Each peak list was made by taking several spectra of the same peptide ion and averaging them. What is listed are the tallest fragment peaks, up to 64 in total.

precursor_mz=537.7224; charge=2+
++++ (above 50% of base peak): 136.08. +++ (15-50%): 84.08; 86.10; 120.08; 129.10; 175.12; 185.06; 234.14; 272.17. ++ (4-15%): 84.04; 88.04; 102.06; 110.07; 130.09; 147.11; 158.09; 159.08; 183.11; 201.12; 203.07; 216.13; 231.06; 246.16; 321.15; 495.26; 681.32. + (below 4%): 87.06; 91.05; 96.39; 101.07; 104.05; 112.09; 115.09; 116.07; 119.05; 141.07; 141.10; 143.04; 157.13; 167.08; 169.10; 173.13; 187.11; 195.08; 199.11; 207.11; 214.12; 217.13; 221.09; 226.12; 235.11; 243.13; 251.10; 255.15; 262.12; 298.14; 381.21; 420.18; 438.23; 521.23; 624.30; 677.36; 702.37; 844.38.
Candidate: DDYGEGGFSK
Estimated probability: 99%
Modified residues: none
Calculated monoisotopic mass: 1073.4302 Da
Matched intensity: 57%
Bonds covered: 8 of 9
Stretches of unproven order: none
Explained peaks:
- imm(E-H2O), 84.04
- imm(K-NH3), 84.08
- a1, 88.04
- imm(E), 102.06
- imm(F), 120.08
- y1-H2O, 129.10
- y1-NH3, 130.09
- imm(Y), 136.08
- y1, 147.11
- a2, 203.07
- internal FS-CO, 207.11
- y2-H2O, 216.13
- y2-H2O isotope, 217.13
- internal YG, 221.09
- b2, 231.06
- y2, 234.14
- internal FS, 235.11
- internal GGF, 262.12
- y3, 381.21
- y4, 438.23
- y5, 495.26
- y6, 624.30
- y7, 681.32
- y8, 844.38

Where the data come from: The biological source of the sample is Escherichia coli. Fragmentation was done with HCD.